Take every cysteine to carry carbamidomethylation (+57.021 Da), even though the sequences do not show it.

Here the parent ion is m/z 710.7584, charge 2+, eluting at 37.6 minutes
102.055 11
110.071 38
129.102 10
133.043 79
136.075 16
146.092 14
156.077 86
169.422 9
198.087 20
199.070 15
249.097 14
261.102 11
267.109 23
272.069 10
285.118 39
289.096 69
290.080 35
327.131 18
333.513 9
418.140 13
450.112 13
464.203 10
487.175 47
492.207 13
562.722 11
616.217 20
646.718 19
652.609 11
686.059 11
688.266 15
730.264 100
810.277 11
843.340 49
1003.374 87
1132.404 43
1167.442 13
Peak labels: Imm-E = 102.055; Imm-H = 110.071; Imm-C(cam) = 133.043; y1 = 156.077; a3 = 261.102; y2-H2O = 267.109; internal CE-H2O = 272.069; y2 = 285.118; b3 = 289.096; internal CE = 290.080; b4 = 418.140; internal CEC = 450.112; y4 = 487.175; y5 = 616.217; y10++ = 646.718; y6 = 730.264; y7 = 843.340; y8 = 1003.374; y9 = 1132.404
Suggested sequence: AGCECLNESDEH - 99%
Calculated monoisotopic mass: 1419.5031 Da; Mass error: -0.6 ppm; Backbone bonds with an ion: 9 of 11; From protein: Thioredoxin-like protein 1 (TXNL1, O43396); Protein's organism: Homo sapiens; Measured neutral mass: 1419.502 Da

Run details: The origin of the sample is Homo sapiens. Experimental condition: material: colorectal tissue, microdissected cells (FFPE); clinical group: adenoma. Peptides were fragmented with HCD.